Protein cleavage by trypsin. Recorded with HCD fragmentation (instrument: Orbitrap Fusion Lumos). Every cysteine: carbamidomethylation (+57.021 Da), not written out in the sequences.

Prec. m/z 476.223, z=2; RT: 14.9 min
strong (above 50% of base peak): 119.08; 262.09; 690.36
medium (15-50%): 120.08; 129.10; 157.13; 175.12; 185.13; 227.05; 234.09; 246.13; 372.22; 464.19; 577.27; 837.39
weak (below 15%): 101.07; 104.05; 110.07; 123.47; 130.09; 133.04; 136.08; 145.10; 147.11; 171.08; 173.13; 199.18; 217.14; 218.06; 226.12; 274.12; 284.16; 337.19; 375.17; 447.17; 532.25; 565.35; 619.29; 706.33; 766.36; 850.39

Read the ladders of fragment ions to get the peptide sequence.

Given a precursor m/z of 476.223 and a charge of 2+, the neutral mass equals 950.431 Da.

Reading from the C-terminal end, the y series starts at water plus a proton (19.018):
y1 175.12: +156.10 = R
y3 464.19: +289.07 = possibly C(+57.02) + E
y4 577.27: +113.08 = L/I
y5 690.36: +113.09 = L/I
y6 850.39: +160.03 = C(+57.02)
Spacing between the final y ion and MH+: 101.05 = T

b ladder, starting at 1.007 for a proton, read from the N-terminus:
b2 262.09: +261.08 = possibly C(+57.02) + T, or M(+15.99) + N
b3 375.17: +113.08 = L/I

Together the steps give TCLL{289.07}R, with each open stretch written as its mass. L is written for L/I.

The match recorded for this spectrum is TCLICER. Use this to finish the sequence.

The gap of 289.07 is C(cam)E, calculated 289.073.
Whole peptide: calculated 950.431 Da, measured 950.431.

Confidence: 99%
Identified fragments: immonium C(cam) (133.04) | y1+ (175.12) | a2+ (234.09) | b2+ (262.09) | b3+ (375.17) | y3-NH3+ (447.17) | y3+ (464.19) | y4+ (577.27) | y5+ (690.36) | y6+ (850.39)